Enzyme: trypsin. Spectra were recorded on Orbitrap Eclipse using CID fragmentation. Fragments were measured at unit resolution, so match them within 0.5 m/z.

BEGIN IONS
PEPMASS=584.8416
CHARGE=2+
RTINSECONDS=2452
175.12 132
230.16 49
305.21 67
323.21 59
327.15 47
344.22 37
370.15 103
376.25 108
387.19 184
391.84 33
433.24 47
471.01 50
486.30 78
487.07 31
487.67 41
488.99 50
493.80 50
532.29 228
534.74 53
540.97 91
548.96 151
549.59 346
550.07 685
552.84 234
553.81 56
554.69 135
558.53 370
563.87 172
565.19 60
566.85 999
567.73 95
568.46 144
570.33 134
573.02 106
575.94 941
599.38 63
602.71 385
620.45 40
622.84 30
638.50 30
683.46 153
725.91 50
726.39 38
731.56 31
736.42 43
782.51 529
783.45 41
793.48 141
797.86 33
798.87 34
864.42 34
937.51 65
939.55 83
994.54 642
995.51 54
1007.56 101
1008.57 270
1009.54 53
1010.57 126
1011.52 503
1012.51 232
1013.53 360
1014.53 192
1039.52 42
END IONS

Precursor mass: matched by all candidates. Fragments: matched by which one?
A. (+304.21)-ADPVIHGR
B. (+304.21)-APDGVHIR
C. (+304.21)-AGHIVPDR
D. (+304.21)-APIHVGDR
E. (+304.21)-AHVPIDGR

C
Matching b and y ions: 5 for A, 4 for B, 13 for C, 4 for D and 6 for E.

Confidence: 99%
Annotated peaks: y1 (175.12); y3 (387.19); y4 (486.30); y5 (599.38); y6 (736.42); y7 (793.48); b1 (376.25); b2 (433.24); b3 (570.33); b4 (683.46); b5 (782.51); b7 (994.54); y3-NH3 (370.15); p-H2O(2+) (575.94); b5+i (783.45); b7+i (995.51)